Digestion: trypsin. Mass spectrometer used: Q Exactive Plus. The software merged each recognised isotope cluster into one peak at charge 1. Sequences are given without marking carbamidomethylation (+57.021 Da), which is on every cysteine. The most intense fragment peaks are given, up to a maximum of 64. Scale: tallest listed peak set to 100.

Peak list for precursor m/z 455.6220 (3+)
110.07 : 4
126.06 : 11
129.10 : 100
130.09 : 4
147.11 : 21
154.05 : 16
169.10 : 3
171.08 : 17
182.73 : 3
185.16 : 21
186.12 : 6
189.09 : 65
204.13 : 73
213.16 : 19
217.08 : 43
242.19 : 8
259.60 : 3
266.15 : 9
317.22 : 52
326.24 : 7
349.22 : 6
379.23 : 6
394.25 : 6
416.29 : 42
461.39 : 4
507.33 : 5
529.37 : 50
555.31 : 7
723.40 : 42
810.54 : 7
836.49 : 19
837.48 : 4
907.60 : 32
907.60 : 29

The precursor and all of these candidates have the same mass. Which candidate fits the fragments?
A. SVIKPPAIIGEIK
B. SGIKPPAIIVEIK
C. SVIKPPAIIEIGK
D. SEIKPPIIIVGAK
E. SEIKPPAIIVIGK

The peptide is SEIKPPAIIVIGK (E).

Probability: 99%
Fragment matches: 129.10 (y_1-H2O), 130.09 (y_1-NH3), 147.11 (y_1), 169.10 (internal PA), 185.16 (internal IV-CO), 186.12 (y_2-H2O), 189.09 (a_2), 204.13 (y_2), 213.16 (internal IV), 217.08 (b_2), 242.19 (internal IK), 266.15 (internal PPA), 317.22 (y_3), 326.24 (internal IIV), 379.23 (internal PPAI), 416.29 (y_4), 529.37 (y_5), 555.31 (b_5), 723.40 (b_7), 810.54 (y_8), 836.49 (b_8), 907.60 (y_9)